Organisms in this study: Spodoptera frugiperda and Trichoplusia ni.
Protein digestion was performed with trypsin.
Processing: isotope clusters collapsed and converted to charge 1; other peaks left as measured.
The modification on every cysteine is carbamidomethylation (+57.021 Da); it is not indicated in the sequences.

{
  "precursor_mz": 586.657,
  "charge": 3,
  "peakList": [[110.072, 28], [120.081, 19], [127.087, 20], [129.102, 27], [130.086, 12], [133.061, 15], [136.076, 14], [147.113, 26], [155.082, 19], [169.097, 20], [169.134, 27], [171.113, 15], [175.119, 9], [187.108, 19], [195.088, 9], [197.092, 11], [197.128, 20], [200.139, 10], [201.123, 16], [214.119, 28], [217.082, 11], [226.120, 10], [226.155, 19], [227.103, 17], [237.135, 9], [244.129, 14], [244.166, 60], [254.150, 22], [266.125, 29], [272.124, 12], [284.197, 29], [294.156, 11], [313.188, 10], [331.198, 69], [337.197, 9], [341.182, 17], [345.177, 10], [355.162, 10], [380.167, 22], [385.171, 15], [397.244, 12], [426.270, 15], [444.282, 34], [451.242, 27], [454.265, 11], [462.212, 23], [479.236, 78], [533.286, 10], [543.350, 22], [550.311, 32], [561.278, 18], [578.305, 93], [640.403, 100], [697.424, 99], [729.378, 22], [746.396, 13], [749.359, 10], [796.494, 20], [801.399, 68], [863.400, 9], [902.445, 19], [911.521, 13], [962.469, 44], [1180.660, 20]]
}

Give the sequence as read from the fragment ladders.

A precursor at m/z 586.657 with charge 3+ means a neutral mass of 1756.949 Da.

Reading the y ions from the C-terminus, with water plus a proton (19.018) as the start:
y1 147.113: +128.095 = K
y2 244.166: +97.053 = P
y3 331.198: +87.032 = S
y4 444.282: +113.084 = L/I
y5 543.350: +99.068 = V
y6 640.403: +97.053 = P
y7 697.424: +57.021 = G
y8 796.494: +99.070 = V
y9 911.521: +115.027 = D
y? 1180.660: +269.139 = a gap, left open
MH+ - last y ion: 577.30 = a gap, left open

Starting from a proton (1.007), the b series reads from the N-terminus:
b2 214.119: +213.112 = tentatively G + R, or N + V, order unknown
b? 479.236: +265.117 = tentatively H + Q, order unknown
b? 578.305: +99.069 = V
b? 746.396: +168.091 = tentatively A + P, order unknown
b? 962.469: +216.073 = tentatively D + T, or E + S, order unknown

Between the cleavages of b 746.396 and y 911.521, by the precursor mass: 101.05 = T

That gives (213.112 Da)(265.117 Da)V(168.091 Da)TDVGPVLSPK; these steps do not settle the rest. Read L as L or I.

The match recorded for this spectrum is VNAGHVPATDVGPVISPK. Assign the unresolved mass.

VN accounts for the 213.112 gap (calc. 213.111).
AGH accounts for the 265.117 gap (calc. 265.117).
PA accounts for the 168.091 gap (calc. 168.090).
Calculated mass 1756.947 Da; observed 1756.949 Da.

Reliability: confident
Interpreted peaks: 110.072: imm(H), 127.087: internal GP-28, 129.102: y1-18, 130.086: y1-17, 147.113: y1, 155.082: internal GP, 169.097: internal PA, 169.134: internal VP-28, 195.088: internal GH, 197.092: b2-17, 197.128: internal VP, 201.123: internal IS, 214.119: b2, 217.082: internal TD, 226.155: y2-18, 237.135: internal HV, 244.166: y2, 254.150: internal VGP, 266.125: internal AGH, 272.124: internal DVG, 294.156: internal GHV, 313.188: y3-18, 331.198: y3, 380.167: internal NAGH, 385.171: internal PATD, 397.244: internal PVIS, 426.270: y4-18, 444.282: y4, 451.242: a5, 462.212: b5-17, 479.236: b5, 543.350: y5, 550.311: a6, 561.278: b6-17, 578.305: b6, 640.403: y6, 697.424: y7, 746.396: b8, 796.494: y8, 911.521: y9, 962.469: b10, 1180.660: y12